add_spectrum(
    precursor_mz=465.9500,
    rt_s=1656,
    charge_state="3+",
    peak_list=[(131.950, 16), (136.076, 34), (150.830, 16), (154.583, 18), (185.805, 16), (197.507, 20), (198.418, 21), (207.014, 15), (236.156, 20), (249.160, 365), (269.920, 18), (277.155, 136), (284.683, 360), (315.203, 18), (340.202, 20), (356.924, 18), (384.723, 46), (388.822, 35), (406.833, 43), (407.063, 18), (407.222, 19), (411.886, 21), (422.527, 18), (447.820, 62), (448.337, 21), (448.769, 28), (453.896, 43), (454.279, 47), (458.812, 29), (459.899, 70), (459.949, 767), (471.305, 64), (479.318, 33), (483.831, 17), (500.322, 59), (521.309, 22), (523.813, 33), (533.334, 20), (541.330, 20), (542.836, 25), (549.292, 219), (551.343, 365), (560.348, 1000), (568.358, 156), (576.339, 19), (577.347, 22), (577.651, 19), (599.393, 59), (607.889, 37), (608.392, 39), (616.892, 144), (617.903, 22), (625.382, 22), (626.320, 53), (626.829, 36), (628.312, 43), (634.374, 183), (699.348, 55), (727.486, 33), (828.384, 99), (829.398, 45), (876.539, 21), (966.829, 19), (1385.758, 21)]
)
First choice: YLYTKKVGKAPK, probability 0.99
PTMs: none
Elemental formula: C67H110N16O16
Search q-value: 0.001
Neutral mass: 1394.828 Da
Order taken from the database: Y3-K5, G8-K9, A10-K12
Marked peaks:
315.203,y3+
500.322,y5+
599.393,y6+
727.486,y7+
560.348,y10++
616.892,y11++
277.155,b2+
448.769,b7++
541.330,b9++
551.343,y10-H2O++
607.889,y11-H2O++
249.160,a2+
459.949,precursor-H2O+++
521.309,internal YTKK
136.076,immonium Y
608.392,y11-H2O++ isotope

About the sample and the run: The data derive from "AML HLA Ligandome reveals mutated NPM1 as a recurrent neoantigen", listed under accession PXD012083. Sample species: Homo sapiens. Conditions of this sample: material: peripheral blood mononuclear cells; clinical group: acute myeloid leukemia; extract: HLA-bound peptides (immunoprecipitation). The peptides under study were measured in the absence of a protease digestion step. Fragmentation was carried out by CID.